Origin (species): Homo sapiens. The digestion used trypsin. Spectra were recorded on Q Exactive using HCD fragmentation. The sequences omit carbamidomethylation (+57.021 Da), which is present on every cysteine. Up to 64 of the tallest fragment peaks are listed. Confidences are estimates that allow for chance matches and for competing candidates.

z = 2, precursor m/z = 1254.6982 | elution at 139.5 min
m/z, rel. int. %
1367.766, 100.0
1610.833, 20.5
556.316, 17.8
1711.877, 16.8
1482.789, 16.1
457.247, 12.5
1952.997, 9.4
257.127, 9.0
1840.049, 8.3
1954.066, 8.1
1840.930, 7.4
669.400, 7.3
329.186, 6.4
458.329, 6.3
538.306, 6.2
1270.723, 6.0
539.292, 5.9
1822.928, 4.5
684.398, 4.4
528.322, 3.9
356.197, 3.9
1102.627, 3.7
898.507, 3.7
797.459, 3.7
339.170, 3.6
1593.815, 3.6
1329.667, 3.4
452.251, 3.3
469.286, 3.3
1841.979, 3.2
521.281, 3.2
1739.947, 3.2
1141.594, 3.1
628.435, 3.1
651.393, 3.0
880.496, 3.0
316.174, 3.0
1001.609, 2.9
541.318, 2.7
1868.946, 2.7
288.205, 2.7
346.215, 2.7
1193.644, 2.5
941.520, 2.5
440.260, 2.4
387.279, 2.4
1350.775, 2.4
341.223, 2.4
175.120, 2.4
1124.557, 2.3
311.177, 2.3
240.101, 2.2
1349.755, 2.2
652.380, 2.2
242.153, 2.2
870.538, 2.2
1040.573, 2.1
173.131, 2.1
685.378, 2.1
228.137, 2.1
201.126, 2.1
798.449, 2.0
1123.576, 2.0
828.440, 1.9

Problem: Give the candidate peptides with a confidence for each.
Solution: SIQQVLQTQDPPATMELAVAVLR
ID confidence: 0.99

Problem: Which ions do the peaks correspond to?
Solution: 175.120 [y1], 288.205 [y2], 387.279 [y3], 870.538 [y8], 1102.627 [y10], 1270.723 [y12], 1367.766 [y13], 684.398 [y13 2+], 1482.789 [y14], 1610.833 [y15], 1711.877 [y16], 201.126 [b2], 329.186 [b3], 457.247 [b4], 556.316 [b5], 669.400 [b6], 797.459 [b7], 898.507 [b8], 1141.594 [b10], 1349.755 [y13-H2O], 1350.775 [y13-NH3], 1593.815 [y15-NH3], 1822.928 [y17-NH3], 311.177 [b3-H2O], 538.306 [b5-H2O], 539.292 [b5-NH3], 651.393 [b6-H2O], 652.380 [b6-NH3], 880.496 [b8-H2O], 1123.576 [b10-H2O], 1124.557 [b10-NH3], 173.131 [a2], 528.322 [a5], 228.137 [QV internal], 242.153 [IQ internal], 257.127 [QQ internal], 341.223 [QVL internal], 356.197 [QQV internal]

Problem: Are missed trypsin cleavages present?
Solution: There are none.